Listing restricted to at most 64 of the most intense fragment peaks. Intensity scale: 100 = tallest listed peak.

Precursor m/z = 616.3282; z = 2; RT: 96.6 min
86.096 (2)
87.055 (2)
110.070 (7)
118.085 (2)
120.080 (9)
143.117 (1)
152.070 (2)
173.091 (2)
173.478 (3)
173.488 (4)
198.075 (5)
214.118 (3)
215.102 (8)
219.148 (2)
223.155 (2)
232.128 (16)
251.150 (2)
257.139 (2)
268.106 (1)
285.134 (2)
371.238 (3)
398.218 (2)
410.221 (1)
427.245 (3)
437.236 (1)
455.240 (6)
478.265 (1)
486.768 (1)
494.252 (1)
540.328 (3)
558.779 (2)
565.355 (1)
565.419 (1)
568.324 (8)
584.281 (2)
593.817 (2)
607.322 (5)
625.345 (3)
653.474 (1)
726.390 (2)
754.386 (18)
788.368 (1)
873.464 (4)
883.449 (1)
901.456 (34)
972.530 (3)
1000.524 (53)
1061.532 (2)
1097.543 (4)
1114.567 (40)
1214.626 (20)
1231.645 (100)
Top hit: GLFHLGEFVNV
Confidence: 0.99
Alternative assignments: n/a
Mods: none | Matched intensity: 86% | Bonds covered: 8 of 10 | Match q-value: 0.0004 | Protein's organism: Homo sapiens | Order not fixed by the main ion series: G1-L2, F3-H4
Labelled peaks: 86.096 imm(L/I); 87.055 imm(N); 110.070 imm(H); 118.085 y(1); 120.080 imm(F); 143.117 a(2); 214.118 y(2)-H2O; 215.102 y(2)-NH3; 223.155 int. HL-CO; 232.128 y(2); 251.150 int. HL; 257.139 int. FH-CO; 285.134 int. FH; 398.218 int. LFH; 427.245 a(4); 455.240 b(4); 478.265 y(4); 540.328 a(5); 568.324 b(5); 607.322 parent-H2O 2+; 625.345 b(6); 726.390 a(7); 754.386 b(7); 873.464 a(8); 883.449 b(8)-H2O; 901.456 b(8); 972.530 a(9); 1000.524 b(9); 1061.532 y(9); 1097.543 b(10)-NH3; 1114.567 b(10); 1231.645 parent

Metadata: Organism of origin: Homo sapiens. Conditions of this sample: run type: fraction series; strain: SK-N-MC expressing HLA-A*02:01; material: cells; health: Ewing sarcoma; treatment: untreated; extract: HLA class I peptides (bb7.2 immunoprecipitation); fraction: 2. No protease was used to prepare these peptides. MS instrument: Orbitrap Fusion.